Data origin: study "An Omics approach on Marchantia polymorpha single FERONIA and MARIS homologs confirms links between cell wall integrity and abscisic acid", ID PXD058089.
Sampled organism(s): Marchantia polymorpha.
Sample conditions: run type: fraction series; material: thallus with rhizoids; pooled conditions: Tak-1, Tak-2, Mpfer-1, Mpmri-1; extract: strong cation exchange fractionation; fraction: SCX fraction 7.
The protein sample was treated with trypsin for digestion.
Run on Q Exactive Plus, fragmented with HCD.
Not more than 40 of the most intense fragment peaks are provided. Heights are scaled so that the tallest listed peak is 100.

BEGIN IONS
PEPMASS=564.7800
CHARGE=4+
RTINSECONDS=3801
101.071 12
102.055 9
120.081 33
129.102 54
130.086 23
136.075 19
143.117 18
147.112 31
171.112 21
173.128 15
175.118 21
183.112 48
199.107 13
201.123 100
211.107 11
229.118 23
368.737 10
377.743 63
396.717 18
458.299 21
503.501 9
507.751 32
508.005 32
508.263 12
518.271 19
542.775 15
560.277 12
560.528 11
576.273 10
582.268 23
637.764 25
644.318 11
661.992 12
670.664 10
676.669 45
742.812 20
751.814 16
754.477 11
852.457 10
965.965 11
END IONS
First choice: EVPTEVVHETVEDPAKPTLK and a calcium ion in place of two protons (+37.947 Da), position not fixed by the fragments
Match confidence: 0.40
Close rivals: other (0.60)
Peaks accounted for: a1 = 102.055, y1-18 = 129.102, y1-17 = 130.086, y1 = 147.112, internal PT-28 = 171.112, internal PT = 199.107, a2 = 201.123, b2-18 = 211.107, b2 = 229.118, y7-18(2+) = 368.737, y7(2+) = 377.743, y4 = 458.299, y18(4+) = 507.751, y18(4+) iso1 = 508.005, prec-18(4+) = 560.277, prec-17(4+) = 560.528, y17(3+) = 644.318, y18(3+) = 676.669, b13-18(2+) = 742.812, b13(2+) = 751.814, y7 = 754.477, y17(2+) = 965.965